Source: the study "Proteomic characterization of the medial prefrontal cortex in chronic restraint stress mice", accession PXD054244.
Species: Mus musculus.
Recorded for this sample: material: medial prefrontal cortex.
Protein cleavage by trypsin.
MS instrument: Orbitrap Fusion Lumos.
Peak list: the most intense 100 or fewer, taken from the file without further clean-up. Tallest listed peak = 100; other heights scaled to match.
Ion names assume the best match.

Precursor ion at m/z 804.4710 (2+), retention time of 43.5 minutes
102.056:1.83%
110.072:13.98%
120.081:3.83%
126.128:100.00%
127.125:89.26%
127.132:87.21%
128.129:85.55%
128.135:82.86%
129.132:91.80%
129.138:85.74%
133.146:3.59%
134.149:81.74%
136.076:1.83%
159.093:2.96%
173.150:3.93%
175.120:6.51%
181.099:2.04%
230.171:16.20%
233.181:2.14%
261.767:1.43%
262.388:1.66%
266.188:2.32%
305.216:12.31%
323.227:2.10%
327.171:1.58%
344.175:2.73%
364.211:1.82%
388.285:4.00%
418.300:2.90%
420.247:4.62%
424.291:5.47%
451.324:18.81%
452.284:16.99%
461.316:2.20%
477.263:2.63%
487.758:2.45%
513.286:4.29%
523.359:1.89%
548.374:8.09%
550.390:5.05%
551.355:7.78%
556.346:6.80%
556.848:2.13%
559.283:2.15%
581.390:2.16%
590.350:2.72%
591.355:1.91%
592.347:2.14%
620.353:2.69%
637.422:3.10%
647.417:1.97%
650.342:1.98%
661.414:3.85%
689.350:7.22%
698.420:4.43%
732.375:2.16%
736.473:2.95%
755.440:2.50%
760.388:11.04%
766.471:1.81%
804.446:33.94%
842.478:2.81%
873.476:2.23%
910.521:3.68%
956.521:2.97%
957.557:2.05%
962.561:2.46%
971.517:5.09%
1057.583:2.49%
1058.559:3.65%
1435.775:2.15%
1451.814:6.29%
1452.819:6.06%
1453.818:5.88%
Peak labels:
m/z 126.128: tag reporter
m/z 129.132: tag reporter
m/z 127.125: tag reporter
m/z 127.132: tag reporter
m/z 129.138: tag reporter
m/z 128.129: tag reporter
m/z 128.135: tag reporter
m/z 134.149: tag reporter
m/z 451.324: y(1)
m/z 452.284: b(1)
m/z 305.216: intact tag
m/z 551.355: b(2)
m/z 424.291: a(1)
m/z 971.517: b(6)
m/z 550.390: y(2)
m/z 698.420: b(3)
m/z 120.081: F immonium
m/z 910.521: y(6)
m/z 1058.559: b(7)
m/z 133.146: tag reporter
m/z 637.422: y(3)
m/z 842.478: b(5)
m/z 755.440: b(4)
m/z 1057.583: y(7)
m/z 523.359: a(2)
m/z 102.056: E immonium
m/z 766.471: y(4)
Best candidate: [TMTpro]-FVFGSESVK[TMTpro]
P(correct): 99%
Competing matches: none found
Formula: C63[13C]14H120N12[15N]4O20
Precursor error: +3.6 ppm
Intensity explained: 79%
Bonds covered: 8 of 8
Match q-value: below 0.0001
Source protein: E3 SUMO-protein ligase RanBP2 (Ranbp2, Q9ERU9)
Measured neutral mass: 1606.927 Da
Order taken from the database: none